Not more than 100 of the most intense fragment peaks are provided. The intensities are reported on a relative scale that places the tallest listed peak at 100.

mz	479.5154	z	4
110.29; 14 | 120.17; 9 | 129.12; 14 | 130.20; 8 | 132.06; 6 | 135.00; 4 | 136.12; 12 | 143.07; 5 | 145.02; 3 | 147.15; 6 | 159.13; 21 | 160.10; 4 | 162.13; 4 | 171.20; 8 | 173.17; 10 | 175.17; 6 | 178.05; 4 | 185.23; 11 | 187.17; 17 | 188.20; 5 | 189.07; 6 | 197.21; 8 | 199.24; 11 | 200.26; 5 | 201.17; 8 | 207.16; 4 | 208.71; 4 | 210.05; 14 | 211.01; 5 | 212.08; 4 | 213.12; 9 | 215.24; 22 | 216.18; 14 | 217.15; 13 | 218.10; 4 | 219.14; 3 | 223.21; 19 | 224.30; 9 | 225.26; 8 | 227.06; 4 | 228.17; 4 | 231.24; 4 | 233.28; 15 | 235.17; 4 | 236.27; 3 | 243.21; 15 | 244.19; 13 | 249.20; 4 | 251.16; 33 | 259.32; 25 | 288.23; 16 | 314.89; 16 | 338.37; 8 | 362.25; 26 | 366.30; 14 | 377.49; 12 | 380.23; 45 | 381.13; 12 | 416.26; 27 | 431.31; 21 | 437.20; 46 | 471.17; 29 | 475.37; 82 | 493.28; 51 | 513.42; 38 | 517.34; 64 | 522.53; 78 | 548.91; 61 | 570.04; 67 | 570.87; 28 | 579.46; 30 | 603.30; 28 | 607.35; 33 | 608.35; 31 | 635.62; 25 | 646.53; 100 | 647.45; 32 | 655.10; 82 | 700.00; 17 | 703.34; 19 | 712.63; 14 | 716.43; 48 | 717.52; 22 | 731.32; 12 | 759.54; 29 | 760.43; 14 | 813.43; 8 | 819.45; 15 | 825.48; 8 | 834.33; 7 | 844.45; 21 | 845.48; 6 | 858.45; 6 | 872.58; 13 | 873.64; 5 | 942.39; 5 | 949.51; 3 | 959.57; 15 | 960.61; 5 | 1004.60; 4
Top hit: FLEQQNAALAAEVNRLK, tentative, 40%; or other, tentative, 60%
Fragment annotation:
m/z 147.15: y1
m/z 416.26: y3
m/z 635.62: y12^2
m/z 646.53: b5
m/z 579.46: b11^2
m/z 129.12: y1-H2O
m/z 813.43: b7-H2O
m/z 233.28: a2
m/z 243.21: y2-NH3 or b2-H2O
m/z 362.25: a3 or y10^3
m/z 475.37: precursor-H2O^4
m/z 120.17: immonium F
m/z 647.45: b5+i

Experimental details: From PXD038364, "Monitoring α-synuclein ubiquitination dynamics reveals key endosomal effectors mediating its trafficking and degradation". organism=Homo sapiens. The study asks how newly ubiquitinated alpha-synuclein is trafficked and degraded, using a fluorescence complementation assay in living cells. Alpha-synuclein immunoprecipitates from HEK293 cells co-expressing alpha-synuclein with wild-type or conjugation-deficient (deltaGG) ubiquitin were analysed by label-free LC-MS/MS to find interacting proteins and ubiquitin chain types. Proteins were proteolysed with trypsin. Fragment tolerance: 0.5 m/z.